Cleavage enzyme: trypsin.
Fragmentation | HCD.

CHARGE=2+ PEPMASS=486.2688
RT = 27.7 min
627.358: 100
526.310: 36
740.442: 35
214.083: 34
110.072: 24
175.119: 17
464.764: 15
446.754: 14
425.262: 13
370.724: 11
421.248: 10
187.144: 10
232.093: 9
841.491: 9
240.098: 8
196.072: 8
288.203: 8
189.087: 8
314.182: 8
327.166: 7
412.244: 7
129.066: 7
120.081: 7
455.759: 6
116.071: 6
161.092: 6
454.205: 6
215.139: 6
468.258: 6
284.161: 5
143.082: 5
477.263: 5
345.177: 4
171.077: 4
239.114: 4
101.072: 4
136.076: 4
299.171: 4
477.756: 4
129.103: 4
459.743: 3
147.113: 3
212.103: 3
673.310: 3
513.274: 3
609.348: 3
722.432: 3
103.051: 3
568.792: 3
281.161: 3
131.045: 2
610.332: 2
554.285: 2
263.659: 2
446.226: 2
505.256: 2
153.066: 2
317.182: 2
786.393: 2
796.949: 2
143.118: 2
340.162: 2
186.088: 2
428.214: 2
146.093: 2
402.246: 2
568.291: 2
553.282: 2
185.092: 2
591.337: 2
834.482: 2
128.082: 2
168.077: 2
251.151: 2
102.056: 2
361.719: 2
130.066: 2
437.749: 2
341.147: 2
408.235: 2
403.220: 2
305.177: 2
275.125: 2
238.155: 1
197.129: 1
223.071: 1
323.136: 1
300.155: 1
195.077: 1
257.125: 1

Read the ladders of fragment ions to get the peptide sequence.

The precursor at m/z 486.2688, charge 2+, has a neutral mass of 970.523 Da.

y-ion series, C-terminus onward, starting at 19.018 (water plus a proton):
y1 175.119: +156.101 = R
y2 288.203: +113.084 = L/I
y3 425.262: +137.059 = H
y4 526.310: +101.048 = T
y5 627.358: +101.048 = T
y6 740.442: +113.084 = L/I
y7 841.491: +101.049 = T
Gap between the last y ion and the whole peptide (MH+): 130.04 = S with the terminal +43.01

The b ions, taken from the N-terminus, build up from a proton (1.007):
b1 131.045: +130.038 = S with the terminal +43.01
b2 232.093: +101.048 = T
b3 345.177: +113.084 = L/I
b4 446.226: +101.049 = T

Peptide match (+43.01)-STLTTHLR; calc. mass 970.520 Da. The masses do not tell L from I, so that choice is not read from the ladders.

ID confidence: 99%
Ions assigned: {"627.358": "y5", "526.310": "y4", "740.442": "y6", "214.083": "b2-H2O", "110.072": "immonium H", "175.119": "y1", "425.262": "y3", "370.724": "y6^2", "421.248": "y7^2", "187.144": "internal-TL-CO", "232.093": "b2", "841.491": "y7", "288.203": "y2", "314.182": "y5^2", "327.166": "b3-H2O", "412.244": "y7-H2O^2", "215.139": "internal-TL", "477.263": "p-H2O^2", "345.177": "b3", "239.114": "internal-TH", "477.756": "p-NH3^2", "609.348": "y5-H2O", "722.432": "y6-H2O", "103.051": "a1", "131.045": "b1", "610.332": "y5-NH3", "263.659": "y4^2", "446.226": "b4", "317.182": "a3", "340.162": "internal-TTH", "428.214": "b4-H2O", "251.151": "internal-HL", "361.719": "y6-H2O^2", "408.235": "y3-NH3", "305.177": "y5-H2O^2", "197.129": "internal-TL-H2O"}